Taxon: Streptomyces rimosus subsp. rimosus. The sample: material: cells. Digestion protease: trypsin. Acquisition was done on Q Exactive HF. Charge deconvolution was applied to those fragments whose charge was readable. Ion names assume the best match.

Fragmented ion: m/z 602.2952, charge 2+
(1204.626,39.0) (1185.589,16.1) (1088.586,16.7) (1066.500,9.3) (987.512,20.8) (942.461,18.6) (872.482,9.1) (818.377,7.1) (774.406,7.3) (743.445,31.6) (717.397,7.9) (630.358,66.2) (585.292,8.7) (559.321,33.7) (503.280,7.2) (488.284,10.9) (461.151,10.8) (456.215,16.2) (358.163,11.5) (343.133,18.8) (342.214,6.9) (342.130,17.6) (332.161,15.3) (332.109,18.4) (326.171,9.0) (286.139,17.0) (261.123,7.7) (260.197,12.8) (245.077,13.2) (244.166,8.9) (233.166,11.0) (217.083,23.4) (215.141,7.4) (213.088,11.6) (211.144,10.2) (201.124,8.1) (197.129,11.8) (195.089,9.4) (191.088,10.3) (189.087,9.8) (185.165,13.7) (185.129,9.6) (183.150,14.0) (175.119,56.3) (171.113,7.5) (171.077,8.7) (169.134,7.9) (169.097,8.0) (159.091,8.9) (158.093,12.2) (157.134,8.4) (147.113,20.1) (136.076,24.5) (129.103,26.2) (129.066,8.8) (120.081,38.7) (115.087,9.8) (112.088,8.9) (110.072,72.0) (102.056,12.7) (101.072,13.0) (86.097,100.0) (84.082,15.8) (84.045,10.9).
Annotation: 175.12 [y1], 488.28 [y4], 559.32 [y5], 630.36 [y6], 743.45 [y7], 872.48 [y8], 987.51 [y9], 217.08 [b2], 332.11 [b3], 461.15 [b4], 158.09 [y1-NH3], 189.09 [a2], 358.16 [internal DEL], 84.05 [immonium E-H2O], 86.10 [immonium L/I], 102.06 [immonium E], 112.09 [immonium R-NH3]
Proposed sequence: TDDELAALAER
Estimated confidence: confident, 99%
Modified residues: none
Mass error: -1.7 ppm
Bond coverage: 7 of 10
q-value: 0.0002
From protein: Adenosine 5'-phosphosulfate reductase (cysH, A0ABY3YWK3)
Position in protein: 8-18
Species: Streptomyces rimosus
Precursor neutral mass: 1202.576 Da
Residues the ladder does not order: T1-D2, L8-E10